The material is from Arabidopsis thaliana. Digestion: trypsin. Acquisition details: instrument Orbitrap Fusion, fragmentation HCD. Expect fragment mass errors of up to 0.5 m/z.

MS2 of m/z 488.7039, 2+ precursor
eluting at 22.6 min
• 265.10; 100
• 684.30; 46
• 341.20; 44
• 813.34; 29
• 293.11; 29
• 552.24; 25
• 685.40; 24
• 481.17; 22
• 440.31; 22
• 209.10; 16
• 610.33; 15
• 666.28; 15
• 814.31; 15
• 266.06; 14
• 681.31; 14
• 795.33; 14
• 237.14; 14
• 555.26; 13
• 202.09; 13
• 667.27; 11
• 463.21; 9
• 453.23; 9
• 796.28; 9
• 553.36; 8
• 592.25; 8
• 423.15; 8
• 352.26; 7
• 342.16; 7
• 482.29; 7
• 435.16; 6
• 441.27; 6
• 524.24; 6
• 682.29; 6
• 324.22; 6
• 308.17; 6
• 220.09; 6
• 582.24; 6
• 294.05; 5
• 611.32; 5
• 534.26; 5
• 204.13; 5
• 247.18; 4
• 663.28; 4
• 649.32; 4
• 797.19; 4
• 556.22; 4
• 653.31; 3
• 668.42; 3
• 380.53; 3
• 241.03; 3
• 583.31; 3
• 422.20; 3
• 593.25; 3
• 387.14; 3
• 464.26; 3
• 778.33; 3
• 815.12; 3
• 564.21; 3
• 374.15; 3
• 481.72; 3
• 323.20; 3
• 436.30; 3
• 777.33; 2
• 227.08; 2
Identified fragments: 204.13 [y2 +AN] | 341.20 [y3 +H] | 440.31 [y4 +V] | 555.26 [y5 +D] | 684.30 [y6 +E] | 813.34 [y7 +E] | 293.11 [b2 +YE] | 422.20 [b3 +E] | 323.20 [y3-H2O] | 324.22 [y3-NH3] | 666.28 [y6-H2O] | 795.33 [y7-H2O] | 265.10 [a2] | 441.27 [y4 iso1] | 556.22 [y5 iso1] | 685.40 [y6 iso1] | 814.31 [y7 iso1]
Top candidate: YEEDVHAN, 0.99
Elemental formula: C41H57N11O17; Theoretical neutral mass: 975.3934 Da; Precursor error: -0.1 ppm; Intensity explained: 53%; Bond coverage: 6 of 7; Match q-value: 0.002; Specificity: one end was not made by the enzyme; Order not shown by the fragments: A7-N8